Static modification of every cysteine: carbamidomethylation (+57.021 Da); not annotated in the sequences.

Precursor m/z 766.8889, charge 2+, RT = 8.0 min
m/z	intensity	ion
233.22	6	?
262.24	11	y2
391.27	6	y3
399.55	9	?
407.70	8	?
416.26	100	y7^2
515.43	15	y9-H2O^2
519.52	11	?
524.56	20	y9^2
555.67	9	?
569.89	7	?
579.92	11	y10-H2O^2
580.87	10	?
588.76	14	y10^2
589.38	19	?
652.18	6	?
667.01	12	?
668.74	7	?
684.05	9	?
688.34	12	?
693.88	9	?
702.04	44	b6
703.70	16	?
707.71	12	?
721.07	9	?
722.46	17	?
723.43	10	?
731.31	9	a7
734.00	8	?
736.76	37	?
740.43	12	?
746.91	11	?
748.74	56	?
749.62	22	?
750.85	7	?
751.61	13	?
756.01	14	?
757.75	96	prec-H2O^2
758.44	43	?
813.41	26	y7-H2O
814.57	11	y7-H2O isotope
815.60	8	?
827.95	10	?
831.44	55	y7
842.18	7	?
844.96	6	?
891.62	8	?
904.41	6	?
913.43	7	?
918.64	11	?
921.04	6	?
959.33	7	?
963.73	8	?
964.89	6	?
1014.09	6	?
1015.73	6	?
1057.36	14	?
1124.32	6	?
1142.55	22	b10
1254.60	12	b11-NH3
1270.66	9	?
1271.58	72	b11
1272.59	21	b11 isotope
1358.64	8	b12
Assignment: INEETDGVRKESR
Confidence in the match: very high
Molecular formula: C61H105N21O25; Error: +2.7 ppm; Share of listed intensity explained: 50%; Bonds covered: 6 of 12; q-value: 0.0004; Residues whose order the peaks leave open: I1-E3, T5-D6, G7-K10

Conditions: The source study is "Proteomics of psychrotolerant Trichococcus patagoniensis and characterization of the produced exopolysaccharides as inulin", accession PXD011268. Species: Trichococcus patagoniensis. Sample details: strain: DSM 18806T; material: cells; treatment: growth at 0 °C; extract: French press lysate, in-gel tryptic digest; fraction: gel slice c. Digestion: trypsin. The instrument in this experiment was LTQ Orbitrap; ions were fragmented by CID. Expect fragment mass errors of up to 0.5 m/z.